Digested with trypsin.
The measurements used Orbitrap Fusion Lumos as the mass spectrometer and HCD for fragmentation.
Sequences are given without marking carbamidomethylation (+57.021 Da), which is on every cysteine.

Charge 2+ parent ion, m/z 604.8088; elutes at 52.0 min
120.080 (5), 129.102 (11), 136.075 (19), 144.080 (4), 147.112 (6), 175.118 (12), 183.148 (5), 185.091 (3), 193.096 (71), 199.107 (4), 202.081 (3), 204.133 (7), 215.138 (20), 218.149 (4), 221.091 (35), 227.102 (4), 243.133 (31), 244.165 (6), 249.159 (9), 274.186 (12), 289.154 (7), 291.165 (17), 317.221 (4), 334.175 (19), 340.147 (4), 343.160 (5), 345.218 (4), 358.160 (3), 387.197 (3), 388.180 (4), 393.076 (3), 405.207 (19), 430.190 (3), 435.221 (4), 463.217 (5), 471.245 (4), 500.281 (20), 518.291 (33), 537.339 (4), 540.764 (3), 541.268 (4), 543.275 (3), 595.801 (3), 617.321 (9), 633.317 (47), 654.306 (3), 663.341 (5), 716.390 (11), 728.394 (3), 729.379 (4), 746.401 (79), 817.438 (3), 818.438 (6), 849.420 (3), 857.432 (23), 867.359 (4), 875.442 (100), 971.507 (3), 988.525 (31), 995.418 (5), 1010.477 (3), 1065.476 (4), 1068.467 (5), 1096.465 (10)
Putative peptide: GYIELDLNSGK, secure
Elemental formula: C53H85N13O19 | Error: -4.5 ppm | Share of listed intensity explained: 79% | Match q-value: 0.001 | Neutral mass: 1207.603 Da | Peptide ends: one end was not made by the enzyme | Order taken from the database: G1-Y2
Peak labels: 129.102 y1-H2O, 136.075 immonium Y, 147.112 y1, 193.096 a2, 202.081 int. NS, 204.133 y2, 215.138 int. IE-CO, 221.091 b2, 243.133 int. IE, 291.165 y3, 334.175 b3, 340.147 int. ELD-H2O, 343.160 int. DLN, 358.160 int. ELD, 387.197 y4-H2O, 388.180 y4-NH3, 405.207 y4, 430.190 int. DLNS, 435.221 a4, 463.217 b4, 471.245 int. IELD, 500.281 y5-H2O, 518.291 y5, 595.801 parent-H2O++, 633.317 y6, 728.394 y7-H2O, 729.379 y7-NH3, 746.401 y7, 857.432 y8-H2O, 875.442 y8, 971.507 y9-NH3, 988.525 y9